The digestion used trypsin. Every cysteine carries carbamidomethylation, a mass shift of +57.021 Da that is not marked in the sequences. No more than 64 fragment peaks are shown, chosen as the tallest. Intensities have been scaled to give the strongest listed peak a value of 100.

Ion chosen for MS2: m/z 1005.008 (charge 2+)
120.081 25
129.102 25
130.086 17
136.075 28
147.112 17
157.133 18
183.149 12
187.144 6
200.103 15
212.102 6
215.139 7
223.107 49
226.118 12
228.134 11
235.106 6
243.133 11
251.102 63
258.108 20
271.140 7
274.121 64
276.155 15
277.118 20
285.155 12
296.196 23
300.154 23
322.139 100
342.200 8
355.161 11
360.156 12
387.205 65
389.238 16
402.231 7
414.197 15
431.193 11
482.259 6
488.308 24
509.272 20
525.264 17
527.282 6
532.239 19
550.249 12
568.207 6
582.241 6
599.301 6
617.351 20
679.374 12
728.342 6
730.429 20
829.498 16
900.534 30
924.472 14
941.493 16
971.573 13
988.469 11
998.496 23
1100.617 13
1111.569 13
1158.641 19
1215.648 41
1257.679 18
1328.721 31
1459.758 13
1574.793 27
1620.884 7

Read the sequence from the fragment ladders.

With a charge of 2+, the precursor at m/z 1005.008 amounts to 2008.001 Da as a neutral molecule.

y series, read from the C-terminus, beginning at water plus a proton (19.018):
y1 147.112: +128.094 = K
y2 276.155: +129.043 = E
y3 389.238: +113.083 = L/I
y4 488.308: +99.070 = V
y5 617.351: +129.043 = E
y6 730.429: +113.078 = L/I
y7 829.498: +99.069 = V
y8 900.534: +71.036 = A
y9 971.573: +71.039 = A
y10 1100.617: +129.044 = E
y11 1215.648: +115.031 = D
y12 1328.721: +113.073 = L/I
y13 1459.758: +131.037 = M
y14 1574.793: +115.035 = D
End of the y ladder to MH+: 434.22 = a gap of unknown composition

From a start of one proton (1.007), the b ions read from the N-terminal end:
b2 251.102: +250.095 = a mass that would fit S + Y
b3 322.139: +71.037 = A
b5 550.249: +228.110 = a mass that would fit D + L/I, or E + V, or M + P

Joining the ladders at b 322.139 and y 1574.793: 113.08 = L/I

Together the steps give [250.095]ALDMLDEAAVLEVLEK, with each open stretch written as its mass. I and L are not distinguished.

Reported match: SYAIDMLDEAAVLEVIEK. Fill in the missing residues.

SY weighs 250.095, for the gap of 250.095.
Whole peptide: calculated 2008.007 Da, measured 2008.001.

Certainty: 0.99
Peaks accounted for:
322.139	b3
251.102	b2
223.107	a2
1215.648	y11
1328.721	y12
900.534	y8
136.075	imm(Y)
1574.793	y14
129.102	y1-H2O
488.308	y4
300.154	internal AID
730.429	y6
617.351	y5
532.239	b5-H2O
147.112	y1
130.086	y1-NH3
829.498	y7
389.238	y3
276.155	y2
971.573	y9
1100.617	y10
1459.758	y13
360.156	internal IDM
550.249	b5
243.133	internal LE
431.193	internal AIDM
342.200	internal VLE
215.139	internal LE-CO
235.106	internal YA